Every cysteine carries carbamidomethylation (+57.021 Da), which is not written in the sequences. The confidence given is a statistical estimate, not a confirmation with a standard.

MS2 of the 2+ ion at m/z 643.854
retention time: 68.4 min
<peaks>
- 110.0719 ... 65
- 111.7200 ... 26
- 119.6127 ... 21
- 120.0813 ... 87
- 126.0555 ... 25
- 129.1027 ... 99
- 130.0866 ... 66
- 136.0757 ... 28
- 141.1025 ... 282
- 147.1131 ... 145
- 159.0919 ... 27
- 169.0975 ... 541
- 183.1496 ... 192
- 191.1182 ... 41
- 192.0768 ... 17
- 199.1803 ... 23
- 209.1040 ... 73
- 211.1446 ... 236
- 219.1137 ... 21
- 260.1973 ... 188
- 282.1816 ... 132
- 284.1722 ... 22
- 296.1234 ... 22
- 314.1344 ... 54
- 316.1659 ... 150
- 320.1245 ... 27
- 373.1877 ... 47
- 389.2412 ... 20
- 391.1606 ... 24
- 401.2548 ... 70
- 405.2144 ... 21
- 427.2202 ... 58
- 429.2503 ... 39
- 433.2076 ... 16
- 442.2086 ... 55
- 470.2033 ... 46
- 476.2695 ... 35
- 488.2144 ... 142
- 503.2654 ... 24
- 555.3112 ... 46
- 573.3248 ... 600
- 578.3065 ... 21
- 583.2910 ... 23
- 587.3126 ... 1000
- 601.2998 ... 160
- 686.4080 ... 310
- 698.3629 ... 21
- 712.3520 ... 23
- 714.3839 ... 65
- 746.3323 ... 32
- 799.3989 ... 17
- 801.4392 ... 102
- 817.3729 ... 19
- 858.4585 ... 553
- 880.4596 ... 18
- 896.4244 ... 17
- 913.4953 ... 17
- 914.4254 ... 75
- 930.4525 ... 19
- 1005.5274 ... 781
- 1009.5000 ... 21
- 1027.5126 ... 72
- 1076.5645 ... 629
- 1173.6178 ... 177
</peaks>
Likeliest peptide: IPAFGDIPSELK (99%)
Modified residues: none | Calculated monoisotopic mass: 1285.6918 Da | Share of listed intensity explained: 91% | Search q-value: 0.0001 | From protein: Xanthine dehydrogenase/oxidase (xdh, E7F022) | Position in protein: 1251-1262 | Taxon: Danio rerio
Identified fragments: 587.3126 [y11^2], 1005.5274 [y9], 1076.5645 [y10], 573.3248 [y5], 858.4585 [y8], 169.0975 [internal-PA], 686.4080 [y6], 141.1025 [internal-PA-28], 211.1446 [b2], 183.1496 [a2], 260.1973 [y2], 1173.6178 [y11], 601.2998 [b6], 316.1659 [internal-PAF], 147.1131 [y1], 488.2144 [internal-PAFGD], 282.1816 [b3], 801.4392 [y7], 129.1027 [y1-18], 120.0813 [F immonium], 1027.5126 [b10], 401.2548 [a4], 130.0866 [y1-17], 714.3839 [b7], 427.2202 [internal-IPSE], 314.1344 [internal-PSE], 373.1877 [internal-PAFG], 555.3112 [y5-18], 191.1182 [internal-AF-28], 429.2503 [b4], 476.2695 [y4], 320.1245 [internal-FGD], 391.1606 [internal-AFGD], 503.2654 [y9^2], 583.2910 [b6-18], 296.1234 [internal-PSE-18], 578.3065 [y11-18^2], 219.1137 [internal-AF], 1009.5000 [b10-18], 389.2412 [y3], 880.4596 [b9-18], 433.2076 [internal-FGDI]

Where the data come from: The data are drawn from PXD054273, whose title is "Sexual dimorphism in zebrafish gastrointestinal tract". Sampled organism(s): Danio rerio. GI tract homogenized in 1% SDS with sonication; proteins run ~2 cm into 12% SDS-PAGE, in-gel reduction, alkylation and trypsin digestion; peptides extracted with formic acid/acetonitrile; label-free LC-MS/MS on Q Exactive HF. Sample details: material: gastrointestinal tract. Digestion of the proteins employed trypsin. Instrument: Q Exactive HF; fragmentation: HCD.